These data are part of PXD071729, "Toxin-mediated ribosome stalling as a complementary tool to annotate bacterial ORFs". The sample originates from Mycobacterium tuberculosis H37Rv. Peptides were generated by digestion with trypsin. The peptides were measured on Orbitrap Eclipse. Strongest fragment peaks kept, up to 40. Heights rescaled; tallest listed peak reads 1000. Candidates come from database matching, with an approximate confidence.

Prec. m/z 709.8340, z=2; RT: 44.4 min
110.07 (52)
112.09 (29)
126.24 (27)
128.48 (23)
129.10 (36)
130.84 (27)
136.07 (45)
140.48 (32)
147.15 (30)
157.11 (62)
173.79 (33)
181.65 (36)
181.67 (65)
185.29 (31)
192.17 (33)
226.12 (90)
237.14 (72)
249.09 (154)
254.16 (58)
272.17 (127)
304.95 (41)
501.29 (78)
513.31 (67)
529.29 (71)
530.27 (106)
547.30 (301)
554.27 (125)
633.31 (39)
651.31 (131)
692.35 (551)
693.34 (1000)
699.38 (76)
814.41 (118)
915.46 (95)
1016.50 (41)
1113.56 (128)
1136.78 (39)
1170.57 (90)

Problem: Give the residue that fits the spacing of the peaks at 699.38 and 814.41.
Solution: The two peaks differ by 115.03; this matches aspartate (D), residue mass 115.03.

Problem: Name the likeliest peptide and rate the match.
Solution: M(+15.99)TGPTTDADAAVPR (prob. 99%)

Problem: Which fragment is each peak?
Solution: 112.09 [immonium R-NH3], 157.11 [y1-H2O+], 249.09 [b2+], 254.16 [y2-H2O+], 272.17 [y2+], 513.31 [y5+], 699.38 [y7+], 814.41 [y8+], 915.46 [y9+], 1016.50 [y10+], 1113.56 [y11+], 1170.57 [y12+]

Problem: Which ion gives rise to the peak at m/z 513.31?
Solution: Ion y5+ is the peak at m/z 513.31: the last 5 residues (AAVPR), charge 1+.